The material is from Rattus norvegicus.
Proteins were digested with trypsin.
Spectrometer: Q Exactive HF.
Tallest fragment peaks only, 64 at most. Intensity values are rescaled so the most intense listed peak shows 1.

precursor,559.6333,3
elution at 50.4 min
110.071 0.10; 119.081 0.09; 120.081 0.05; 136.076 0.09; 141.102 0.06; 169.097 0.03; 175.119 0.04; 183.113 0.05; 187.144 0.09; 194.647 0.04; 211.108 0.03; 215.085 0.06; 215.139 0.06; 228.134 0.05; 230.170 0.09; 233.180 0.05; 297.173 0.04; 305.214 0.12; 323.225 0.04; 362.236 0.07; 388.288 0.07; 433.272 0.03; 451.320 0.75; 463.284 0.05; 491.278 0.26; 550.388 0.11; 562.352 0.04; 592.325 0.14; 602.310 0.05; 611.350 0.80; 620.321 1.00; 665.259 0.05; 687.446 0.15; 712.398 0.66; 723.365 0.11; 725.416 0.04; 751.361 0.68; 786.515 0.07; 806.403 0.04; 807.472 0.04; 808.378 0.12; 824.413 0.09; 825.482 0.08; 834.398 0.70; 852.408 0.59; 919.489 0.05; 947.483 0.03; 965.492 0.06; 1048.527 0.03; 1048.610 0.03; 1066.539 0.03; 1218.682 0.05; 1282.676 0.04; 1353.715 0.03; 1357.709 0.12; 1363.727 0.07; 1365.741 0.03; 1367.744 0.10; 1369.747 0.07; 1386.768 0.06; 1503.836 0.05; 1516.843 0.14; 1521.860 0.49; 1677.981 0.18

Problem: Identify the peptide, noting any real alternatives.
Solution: (+304.21)-GEEMTLTC(+57.02)K(+304.21)
Chance of being right: 0.99

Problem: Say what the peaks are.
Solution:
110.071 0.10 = unknown; 119.081 0.09 = unknown; 120.081 0.05 = unknown; 136.076 0.09 = unknown; 141.102 0.06 = unknown; 169.097 0.03 = unknown; 175.119 0.04 = unknown; 183.113 0.05 = unknown; 187.144 0.09 = int. TL-CO; 194.647 0.04 = unknown; 211.108 0.03 = unknown; 215.085 0.06 = unknown; 215.139 0.06 = int. TL; 228.134 0.05 = unknown; 230.170 0.09 = unknown; 233.180 0.05 = unknown; 297.173 0.04 = unknown; 305.214 0.12 = whole tag; 323.225 0.04 = unknown; 362.236 0.07 = b1; 388.288 0.07 = unknown; 433.272 0.03 = unknown; 451.320 0.75 = y1; 463.284 0.05 = a2; 491.278 0.26 = b2; 550.388 0.11 = unknown; 562.352 0.04 = unknown; 592.325 0.14 = a3; 602.310 0.05 = b3-H2O; 611.350 0.80 = y2; 620.321 1.00 = b3; 665.259 0.05 = unknown; 687.446 0.15 = unknown; 712.398 0.66 = y3; 723.365 0.11 = a4; 725.416 0.04 = unknown; 751.361 0.68 = b4; 786.515 0.07 = unknown; 806.403 0.04 = unknown; 807.472 0.04 = y4-H2O; 808.378 0.12 = unknown; 824.413 0.09 = a5; 825.482 0.08 = y4; 834.398 0.70 = b5-H2O; 852.408 0.59 = b5; 919.489 0.05 = unknown; 947.483 0.03 = b6-H2O; 965.492 0.06 = b6; 1048.527 0.03 = b7-H2O; 1048.610 0.03 = unknown; 1066.539 0.03 = b7; 1218.682 0.05 = unknown; 1282.676 0.04 = unknown; 1353.715 0.03 = unknown; 1357.709 0.12 = unknown; 1363.727 0.07 = unknown; 1365.741 0.03 = unknown; 1367.744 0.10 = unknown; 1369.747 0.07 = unknown; 1386.768 0.06 = unknown; 1503.836 0.05 = unknown; 1516.843 0.14 = unknown; 1521.860 0.49 = unknown; 1677.981 0.18 = unknown

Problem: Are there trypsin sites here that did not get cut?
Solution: Count: 0.